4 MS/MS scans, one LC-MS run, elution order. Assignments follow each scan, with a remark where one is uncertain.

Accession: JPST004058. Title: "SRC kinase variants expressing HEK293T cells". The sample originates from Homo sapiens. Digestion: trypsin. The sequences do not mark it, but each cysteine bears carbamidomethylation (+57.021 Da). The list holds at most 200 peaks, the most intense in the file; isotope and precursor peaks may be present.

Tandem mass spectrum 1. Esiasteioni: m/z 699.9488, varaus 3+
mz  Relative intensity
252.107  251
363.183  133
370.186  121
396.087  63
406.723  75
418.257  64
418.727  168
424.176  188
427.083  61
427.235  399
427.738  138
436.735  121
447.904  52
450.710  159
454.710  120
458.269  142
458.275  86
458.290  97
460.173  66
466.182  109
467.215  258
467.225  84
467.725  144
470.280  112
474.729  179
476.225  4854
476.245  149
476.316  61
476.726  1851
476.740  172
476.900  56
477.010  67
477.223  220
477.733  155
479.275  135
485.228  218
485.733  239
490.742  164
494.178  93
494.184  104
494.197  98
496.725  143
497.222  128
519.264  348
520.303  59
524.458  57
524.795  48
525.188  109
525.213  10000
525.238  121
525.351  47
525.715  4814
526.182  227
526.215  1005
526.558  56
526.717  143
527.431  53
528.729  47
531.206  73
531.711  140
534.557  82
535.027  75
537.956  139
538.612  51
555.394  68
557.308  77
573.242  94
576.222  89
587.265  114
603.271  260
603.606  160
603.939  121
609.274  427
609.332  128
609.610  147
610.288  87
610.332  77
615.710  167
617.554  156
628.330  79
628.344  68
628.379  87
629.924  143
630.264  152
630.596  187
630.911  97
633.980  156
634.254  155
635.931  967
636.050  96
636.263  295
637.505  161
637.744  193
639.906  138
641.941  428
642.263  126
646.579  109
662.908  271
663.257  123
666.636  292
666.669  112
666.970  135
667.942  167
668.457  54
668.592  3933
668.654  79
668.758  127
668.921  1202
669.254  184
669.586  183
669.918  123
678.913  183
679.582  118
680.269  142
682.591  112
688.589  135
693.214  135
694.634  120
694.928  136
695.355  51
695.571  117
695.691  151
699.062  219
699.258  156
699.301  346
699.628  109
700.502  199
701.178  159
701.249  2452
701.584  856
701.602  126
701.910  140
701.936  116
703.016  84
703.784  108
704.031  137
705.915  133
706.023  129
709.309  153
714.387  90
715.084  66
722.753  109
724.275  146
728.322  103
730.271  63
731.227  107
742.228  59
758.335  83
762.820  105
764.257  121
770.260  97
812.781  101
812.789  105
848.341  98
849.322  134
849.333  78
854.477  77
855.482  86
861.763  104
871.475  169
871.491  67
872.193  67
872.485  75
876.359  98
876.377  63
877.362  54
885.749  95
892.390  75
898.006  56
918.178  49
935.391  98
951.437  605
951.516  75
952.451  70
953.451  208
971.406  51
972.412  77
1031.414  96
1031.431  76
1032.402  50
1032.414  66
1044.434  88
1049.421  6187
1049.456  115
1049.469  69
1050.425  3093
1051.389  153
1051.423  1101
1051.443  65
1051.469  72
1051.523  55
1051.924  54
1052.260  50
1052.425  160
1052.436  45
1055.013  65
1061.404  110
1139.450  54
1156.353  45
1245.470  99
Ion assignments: nothing assigned
Proposed peptide: no peptide assigned

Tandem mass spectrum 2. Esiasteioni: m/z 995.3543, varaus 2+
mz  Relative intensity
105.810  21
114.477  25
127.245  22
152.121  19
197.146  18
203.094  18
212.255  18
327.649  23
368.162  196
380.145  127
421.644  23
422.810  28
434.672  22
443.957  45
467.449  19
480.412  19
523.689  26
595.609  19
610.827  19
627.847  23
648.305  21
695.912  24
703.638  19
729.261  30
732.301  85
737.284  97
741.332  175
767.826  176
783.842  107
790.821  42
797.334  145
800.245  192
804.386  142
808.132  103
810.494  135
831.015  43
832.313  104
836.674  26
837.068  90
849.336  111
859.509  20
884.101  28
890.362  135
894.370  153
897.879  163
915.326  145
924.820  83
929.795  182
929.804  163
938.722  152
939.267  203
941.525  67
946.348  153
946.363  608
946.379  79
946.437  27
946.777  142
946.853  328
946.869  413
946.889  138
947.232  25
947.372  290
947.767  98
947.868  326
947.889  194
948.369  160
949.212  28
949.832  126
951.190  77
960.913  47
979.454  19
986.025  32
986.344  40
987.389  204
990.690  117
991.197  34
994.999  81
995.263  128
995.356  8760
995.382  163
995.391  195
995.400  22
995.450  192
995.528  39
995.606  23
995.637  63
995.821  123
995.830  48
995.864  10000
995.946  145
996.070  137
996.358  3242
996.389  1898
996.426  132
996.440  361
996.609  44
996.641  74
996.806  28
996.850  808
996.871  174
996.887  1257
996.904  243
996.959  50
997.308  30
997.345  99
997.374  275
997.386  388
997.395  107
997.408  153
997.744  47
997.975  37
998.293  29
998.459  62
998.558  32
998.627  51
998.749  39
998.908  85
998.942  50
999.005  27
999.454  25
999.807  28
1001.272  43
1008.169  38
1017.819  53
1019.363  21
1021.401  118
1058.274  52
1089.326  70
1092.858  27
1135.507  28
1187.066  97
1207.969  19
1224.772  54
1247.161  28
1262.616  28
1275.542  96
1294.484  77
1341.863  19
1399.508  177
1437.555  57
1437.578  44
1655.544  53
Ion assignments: nothing assigned
Proposed peptide: not identified

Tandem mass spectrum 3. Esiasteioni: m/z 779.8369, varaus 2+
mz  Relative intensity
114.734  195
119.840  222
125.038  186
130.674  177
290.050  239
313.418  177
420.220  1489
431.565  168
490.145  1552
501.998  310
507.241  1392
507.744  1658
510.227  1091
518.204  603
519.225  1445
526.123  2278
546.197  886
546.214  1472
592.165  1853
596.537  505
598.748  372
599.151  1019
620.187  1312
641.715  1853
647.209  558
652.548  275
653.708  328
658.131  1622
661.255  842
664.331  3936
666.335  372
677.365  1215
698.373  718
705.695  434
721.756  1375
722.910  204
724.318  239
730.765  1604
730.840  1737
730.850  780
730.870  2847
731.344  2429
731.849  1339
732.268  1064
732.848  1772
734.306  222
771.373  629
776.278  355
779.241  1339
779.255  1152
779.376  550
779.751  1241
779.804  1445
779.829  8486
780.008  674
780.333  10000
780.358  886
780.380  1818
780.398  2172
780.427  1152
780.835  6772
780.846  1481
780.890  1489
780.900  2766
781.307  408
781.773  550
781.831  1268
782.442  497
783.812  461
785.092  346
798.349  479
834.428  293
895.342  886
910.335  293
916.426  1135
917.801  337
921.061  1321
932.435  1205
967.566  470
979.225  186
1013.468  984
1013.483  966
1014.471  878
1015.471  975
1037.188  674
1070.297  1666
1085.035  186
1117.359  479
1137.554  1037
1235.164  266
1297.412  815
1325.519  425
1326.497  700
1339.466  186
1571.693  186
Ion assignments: nothing assigned
Proposed peptide: unidentified

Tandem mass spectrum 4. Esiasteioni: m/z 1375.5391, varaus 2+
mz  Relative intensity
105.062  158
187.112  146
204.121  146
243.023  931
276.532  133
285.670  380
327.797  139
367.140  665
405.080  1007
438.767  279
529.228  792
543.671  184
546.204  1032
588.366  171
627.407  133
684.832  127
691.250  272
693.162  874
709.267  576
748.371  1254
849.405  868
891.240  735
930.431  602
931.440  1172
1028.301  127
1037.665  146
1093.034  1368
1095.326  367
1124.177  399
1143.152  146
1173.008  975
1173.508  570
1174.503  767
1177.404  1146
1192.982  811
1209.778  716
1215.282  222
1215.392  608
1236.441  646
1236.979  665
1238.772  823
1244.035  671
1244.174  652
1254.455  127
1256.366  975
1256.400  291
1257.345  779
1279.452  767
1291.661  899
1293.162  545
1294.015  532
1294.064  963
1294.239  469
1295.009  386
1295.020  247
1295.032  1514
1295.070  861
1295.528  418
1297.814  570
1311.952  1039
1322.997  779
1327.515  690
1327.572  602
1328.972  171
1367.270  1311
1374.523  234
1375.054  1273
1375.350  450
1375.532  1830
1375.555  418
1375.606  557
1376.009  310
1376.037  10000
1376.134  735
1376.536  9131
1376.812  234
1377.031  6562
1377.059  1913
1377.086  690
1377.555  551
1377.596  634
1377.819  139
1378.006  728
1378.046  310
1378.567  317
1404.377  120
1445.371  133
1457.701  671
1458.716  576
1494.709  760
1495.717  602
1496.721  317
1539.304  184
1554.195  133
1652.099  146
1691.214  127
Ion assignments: nothing assigned
Proposed peptide: no peptide assigned